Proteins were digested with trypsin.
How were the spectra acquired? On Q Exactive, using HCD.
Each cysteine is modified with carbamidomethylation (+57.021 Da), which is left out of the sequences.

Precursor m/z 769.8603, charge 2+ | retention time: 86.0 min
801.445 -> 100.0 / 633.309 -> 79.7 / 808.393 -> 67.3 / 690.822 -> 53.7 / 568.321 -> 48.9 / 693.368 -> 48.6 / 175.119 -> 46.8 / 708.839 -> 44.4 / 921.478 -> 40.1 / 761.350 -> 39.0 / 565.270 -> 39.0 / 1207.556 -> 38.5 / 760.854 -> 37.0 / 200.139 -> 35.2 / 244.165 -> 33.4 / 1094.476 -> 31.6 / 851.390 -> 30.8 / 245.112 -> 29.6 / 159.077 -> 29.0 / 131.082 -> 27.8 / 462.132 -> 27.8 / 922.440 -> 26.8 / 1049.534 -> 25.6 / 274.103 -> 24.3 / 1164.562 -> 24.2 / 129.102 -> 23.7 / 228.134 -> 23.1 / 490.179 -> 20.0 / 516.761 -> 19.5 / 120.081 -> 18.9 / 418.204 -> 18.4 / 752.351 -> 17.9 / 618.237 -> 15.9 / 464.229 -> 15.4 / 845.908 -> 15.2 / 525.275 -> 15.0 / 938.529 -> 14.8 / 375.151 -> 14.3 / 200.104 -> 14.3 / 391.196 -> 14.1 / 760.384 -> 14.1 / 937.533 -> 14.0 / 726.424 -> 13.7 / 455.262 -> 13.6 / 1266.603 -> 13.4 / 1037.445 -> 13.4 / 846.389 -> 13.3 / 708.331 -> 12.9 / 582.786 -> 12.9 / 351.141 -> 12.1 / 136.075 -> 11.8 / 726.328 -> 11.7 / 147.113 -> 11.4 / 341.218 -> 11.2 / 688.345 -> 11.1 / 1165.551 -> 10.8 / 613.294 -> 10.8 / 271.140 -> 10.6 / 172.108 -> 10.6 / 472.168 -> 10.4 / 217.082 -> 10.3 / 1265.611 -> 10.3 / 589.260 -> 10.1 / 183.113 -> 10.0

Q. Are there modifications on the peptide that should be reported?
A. Negative.

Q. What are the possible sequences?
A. SADTDQIDKFNER
Posterior probability: 99%

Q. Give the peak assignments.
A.
120.08 F immonium
131.08 a2
159.08 b2
175.12 y1
217.08 internal DT
274.10 b3
375.15 b4
391.20 internal DKF
418.20 y3
472.17 b5-18
490.18 b5
516.76 y8-17(2+)
525.28 y8(2+)
565.27 y4
582.79 y9(2+)
618.24 b6
633.31 y10(2+)
690.82 y11(2+)
693.37 y5
760.85 p-18(2+)
761.35 p-17(2+)
808.39 y6
921.48 y7
1049.53 y8
1164.56 y9
1265.61 y10

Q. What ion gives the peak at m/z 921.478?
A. The m/z 921.478 peak is y7, meaning the last 7 residues (IDKFNER), charge 1+.

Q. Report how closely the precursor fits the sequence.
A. Expected m/z 769.8577; deviation +3.4 ppm.